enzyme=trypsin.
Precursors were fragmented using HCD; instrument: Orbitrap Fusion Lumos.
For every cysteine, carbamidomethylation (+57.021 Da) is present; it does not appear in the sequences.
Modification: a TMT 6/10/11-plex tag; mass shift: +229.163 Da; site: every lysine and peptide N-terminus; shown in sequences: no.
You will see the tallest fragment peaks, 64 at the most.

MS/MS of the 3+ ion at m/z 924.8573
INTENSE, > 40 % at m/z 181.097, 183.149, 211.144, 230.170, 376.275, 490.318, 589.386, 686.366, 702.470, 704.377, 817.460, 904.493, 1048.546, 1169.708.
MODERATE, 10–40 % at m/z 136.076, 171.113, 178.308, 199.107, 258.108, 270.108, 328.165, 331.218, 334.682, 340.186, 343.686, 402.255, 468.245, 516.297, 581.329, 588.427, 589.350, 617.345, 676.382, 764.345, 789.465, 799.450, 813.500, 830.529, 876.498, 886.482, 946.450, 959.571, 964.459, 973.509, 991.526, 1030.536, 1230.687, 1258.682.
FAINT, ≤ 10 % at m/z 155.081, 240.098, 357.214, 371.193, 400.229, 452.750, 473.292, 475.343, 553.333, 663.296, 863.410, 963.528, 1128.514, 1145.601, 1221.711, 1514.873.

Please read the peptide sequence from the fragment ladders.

Precursor m/z 924.8573, charge 3+, neutral mass 2771.550 Da.

y ladder from the C-terminus, baseline water + proton = 19.018:
y1 376.275: +357.257 = K(+229.16)
y2 490.318: +114.043 = N
y3 589.386: +99.068 = V
y4 702.470: +113.084 = L/I
y5 830.529: +128.059 = Q
y6 959.571: +129.042 = E
y8 1169.708: +210.137 = a mass that would fit L/I + P
y? 1514.873: +345.165 = an unassigned stretch
From the final y ion to the full peptide (MH+): 1257.68 = an unassigned stretch

Reading from the N-terminal end, the b series starts at a proton (1.007):
b1 331.218: +330.211 = T with the terminal +229.16
b2 402.255: +71.037 = A
b3 516.297: +114.042 = N
b4 617.345: +101.048 = T
b5 704.377: +87.032 = S
b6 817.460: +113.083 = L/I
b7 904.493: +87.033 = S
b8 991.526: +87.033 = S
b9 1048.546: +57.020 = G
b10 1145.601: +97.055 = P
b11 1258.682: +113.081 = L/I

These steps get as far as TANTSLSSGPL{345.165}{210.137}EQLVNK, leaving the gaps open. L is written for L/I.

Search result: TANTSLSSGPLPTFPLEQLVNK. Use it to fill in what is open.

Gap 345.165 -> PTF (345.169)
Gap 210.137 -> PL (210.137)
Its calculated mass is 2771.547 Da, and the precursor gives 2771.550.

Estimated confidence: 99%
Assignments: y2 = 490.32 | whole tag = 230.17 | b9 = 1048.55 | b5 = 704.38 | y3 = 589.39 | y1 = 376.28 | b6 = 817.46 | internal PL-CO = 183.15 | b7 = 904.49 | internal PT-H2O = 181.10 | internal PL = 211.14 | b5-H2O = 686.37 | y8 = 1169.71 | y4 = 702.47 | b4 = 617.35 | b3 = 516.30 | internal PLE = 340.19 | b8 = 991.53 | internal PLEQ = 468.25 | b11 = 1258.68 | a11 = 1230.69 | b9-H2O = 1030.54 | y5 = 830.53 | b8-H2O = 973.51 | b6-H2O = 799.45 | a6 = 789.47 | y6 = 959.57 | b2 = 402.26 | b7-H2O = 886.48 | internal PT = 199.11 | b1 = 331.22 | internal PT-CO = 171.11 | internal PLEQL = 581.33 | a5 = 676.38 | internal EQ = 258.11 | a7 = 876.50 | a4 = 589.35 | y5-NH3 = 813.50 | internal GP = 155.08 | b10 = 1145.60 | internal LEQ = 371.19 | y2-NH3 = 473.29 | internal EQ-H2O = 240.10 | a8 = 963.53 | y11 = 1514.87